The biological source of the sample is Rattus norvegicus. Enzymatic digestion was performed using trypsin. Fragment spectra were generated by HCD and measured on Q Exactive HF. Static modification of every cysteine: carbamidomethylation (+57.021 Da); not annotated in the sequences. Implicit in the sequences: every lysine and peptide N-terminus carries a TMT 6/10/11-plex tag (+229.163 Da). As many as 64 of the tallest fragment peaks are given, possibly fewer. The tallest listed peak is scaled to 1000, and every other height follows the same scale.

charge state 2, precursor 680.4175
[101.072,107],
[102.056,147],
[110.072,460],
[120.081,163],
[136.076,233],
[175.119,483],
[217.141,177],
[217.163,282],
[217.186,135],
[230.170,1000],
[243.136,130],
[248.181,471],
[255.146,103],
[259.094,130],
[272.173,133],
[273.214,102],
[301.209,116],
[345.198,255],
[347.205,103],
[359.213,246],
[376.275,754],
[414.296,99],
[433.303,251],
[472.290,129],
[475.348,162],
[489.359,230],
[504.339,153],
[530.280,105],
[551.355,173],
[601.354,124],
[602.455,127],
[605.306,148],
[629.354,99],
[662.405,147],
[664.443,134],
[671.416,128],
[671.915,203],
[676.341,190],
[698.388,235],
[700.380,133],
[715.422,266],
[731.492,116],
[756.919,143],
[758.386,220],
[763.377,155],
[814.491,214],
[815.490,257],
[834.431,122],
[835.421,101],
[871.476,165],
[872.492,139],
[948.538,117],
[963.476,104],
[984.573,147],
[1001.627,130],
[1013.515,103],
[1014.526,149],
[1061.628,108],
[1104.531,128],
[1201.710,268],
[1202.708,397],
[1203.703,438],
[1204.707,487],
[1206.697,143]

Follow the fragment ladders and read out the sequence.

The neutral mass is 1358.820 Da for the 2+ precursor at m/z 680.4175.

Start at 19.018 (water plus a proton) and follow the y series from the C-terminus:
y1 376.275: +357.257 = K(+229.16)
y2 489.359: +113.084 = L/I
y3 602.455: +113.096 = L/I
y4 731.492: +129.037 = E
y? 1001.627: +270.135 = a gap, perhaps N + R
From: last y ion; to: whole peptide (MH+); difference: 358.20 = E with the terminal +229.16

The b ions, taken from the N-terminus, build up from a proton (1.007):
b1 359.213: +358.206 = E with the terminal +229.16
b3 530.280: +171.067 = a gap, perhaps G + N
b4 629.354: +99.074 = V
b5 758.386: +129.032 = E
b6 871.476: +113.090 = L/I
b7 984.573: +113.097 = L/I
End of the b ladder to MH+ - H2O: 357.24 = K(+229.16)

So far the sequence reads E<171.067>VELLK, with masses in place of the unread parts. Each L may be isoleucine.

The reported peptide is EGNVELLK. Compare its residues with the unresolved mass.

171.067: GN, 171.064 by calculation
Whole peptide: calculated 1358.818 Da, measured 1358.820.

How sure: 0.98
Matched peaks:
ion	m/z
E immonium	102.056
tag ion	230.170
b1	359.213
y1	376.275
y2	489.359
b3	530.280
a4	601.354
y3	602.455
b4	629.354
parent-H2O^2	671.416
parent-NH3^2	671.915
y4	731.492
b5	758.386
b6	871.476
b7	984.573
y7	1001.627